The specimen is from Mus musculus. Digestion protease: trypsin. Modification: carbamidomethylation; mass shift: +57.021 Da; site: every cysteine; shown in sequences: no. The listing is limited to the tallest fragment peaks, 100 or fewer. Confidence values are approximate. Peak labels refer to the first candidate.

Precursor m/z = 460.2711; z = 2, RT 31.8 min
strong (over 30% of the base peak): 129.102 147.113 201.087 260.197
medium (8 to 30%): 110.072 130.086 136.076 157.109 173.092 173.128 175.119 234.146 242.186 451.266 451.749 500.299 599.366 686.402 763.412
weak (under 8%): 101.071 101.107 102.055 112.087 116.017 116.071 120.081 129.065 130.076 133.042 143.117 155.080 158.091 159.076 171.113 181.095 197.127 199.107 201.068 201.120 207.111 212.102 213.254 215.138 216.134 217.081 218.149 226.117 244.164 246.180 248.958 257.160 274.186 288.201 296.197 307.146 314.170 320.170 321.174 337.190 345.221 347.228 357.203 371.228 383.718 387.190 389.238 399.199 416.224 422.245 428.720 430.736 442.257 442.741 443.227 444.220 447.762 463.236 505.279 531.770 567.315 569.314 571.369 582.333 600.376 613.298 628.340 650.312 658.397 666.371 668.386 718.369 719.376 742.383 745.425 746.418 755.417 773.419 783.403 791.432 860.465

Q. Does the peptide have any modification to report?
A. No modification to report.

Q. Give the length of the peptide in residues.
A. The peptide is 8 residues long.

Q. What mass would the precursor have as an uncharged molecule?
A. The value is 918.528 Da, the product of (m/z − 1.00728) and 2.

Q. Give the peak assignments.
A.
mz,ion
147.11,y1
234.15,y2
321.17,y3
567.32,y5
666.37,y6
500.30,b4
599.37,b5
686.40,b6
773.42,b7
129.10,y1-18
130.09,y1-17
216.13,y2-18
745.43,y7-18
746.42,y7-17
582.33,b5-17
668.39,b6-18
755.42,b7-18
571.37,a5
451.27,p-18^2+
101.11,immonium K
112.09,immonium R-17
120.08,immonium F

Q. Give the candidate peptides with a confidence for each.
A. RPVFVSSK, 0.99

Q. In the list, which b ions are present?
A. b4, b5, b6 and b7.

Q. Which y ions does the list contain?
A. y1, y2, y3, y5 and y6.